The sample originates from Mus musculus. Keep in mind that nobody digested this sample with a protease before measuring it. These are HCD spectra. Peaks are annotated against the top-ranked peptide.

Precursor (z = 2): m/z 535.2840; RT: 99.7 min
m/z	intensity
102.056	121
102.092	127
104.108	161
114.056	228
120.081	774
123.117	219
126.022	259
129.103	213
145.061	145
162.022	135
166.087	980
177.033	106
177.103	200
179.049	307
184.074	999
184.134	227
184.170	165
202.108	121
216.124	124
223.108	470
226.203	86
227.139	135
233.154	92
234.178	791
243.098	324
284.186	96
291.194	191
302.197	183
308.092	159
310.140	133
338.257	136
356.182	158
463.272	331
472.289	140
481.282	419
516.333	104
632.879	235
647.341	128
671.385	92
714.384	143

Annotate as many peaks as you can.
y1 = 166.09 | Imm-F = 120.08 | y2 = 223.11 | b2 = 243.10 | b1 = 114.06 | b3 = 356.18 | y6 = 714.38 | y3 = 310.14 | b5 = 647.34 | Imm-E = 102.06

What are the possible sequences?
(ac)-AELKYISGF - confident, 99%

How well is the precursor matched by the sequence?
The calculated m/z comes out at 535.2819, for an error of +4.0 ppm.